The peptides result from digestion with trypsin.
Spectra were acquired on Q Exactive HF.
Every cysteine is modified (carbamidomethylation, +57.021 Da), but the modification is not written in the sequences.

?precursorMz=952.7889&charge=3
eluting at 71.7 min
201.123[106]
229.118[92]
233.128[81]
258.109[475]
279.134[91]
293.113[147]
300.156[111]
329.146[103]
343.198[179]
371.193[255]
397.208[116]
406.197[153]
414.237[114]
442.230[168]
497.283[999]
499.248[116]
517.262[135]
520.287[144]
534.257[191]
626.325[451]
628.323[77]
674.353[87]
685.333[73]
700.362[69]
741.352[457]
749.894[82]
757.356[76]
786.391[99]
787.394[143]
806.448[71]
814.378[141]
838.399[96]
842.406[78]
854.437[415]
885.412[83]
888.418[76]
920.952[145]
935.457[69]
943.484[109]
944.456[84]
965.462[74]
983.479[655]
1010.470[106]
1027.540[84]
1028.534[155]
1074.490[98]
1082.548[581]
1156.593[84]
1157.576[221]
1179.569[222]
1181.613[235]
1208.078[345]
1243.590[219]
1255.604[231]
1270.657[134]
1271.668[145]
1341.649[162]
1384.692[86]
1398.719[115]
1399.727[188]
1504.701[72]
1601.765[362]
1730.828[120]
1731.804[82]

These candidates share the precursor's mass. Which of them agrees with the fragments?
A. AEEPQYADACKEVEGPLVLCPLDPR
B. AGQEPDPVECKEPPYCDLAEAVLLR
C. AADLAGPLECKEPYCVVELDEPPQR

C, AADLAGPLECKEPYCVVELDEPPQR. Matched b and y ions by option: 2 for A, 1 for B and 19 for C.

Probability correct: 99%
Annotation: y4 at 497.283, y8 at 983.479, y9 at 1082.548, b3 at 258.109, y6 at 741.352, y5 at 626.325, y7 at 854.437, y13 at 1601.765, y20++ at 1208.078, b4 at 371.193, y10 at 1181.613, b12 at 1255.604, y19++ at 1179.569, y21++ at 1243.590, a4 at 343.198, b5 at 442.230, y11 at 1341.649, y15-H2O++ at 920.952, GPLE internal at 397.208, b6 at 499.248, a5 at 414.237, ADL internal at 300.156, DL-CO internal at 201.123, y17++ at 1074.490, DL internal at 229.118, PLECKE internal at 757.356, y8-H2O at 965.462, y12 at 1504.701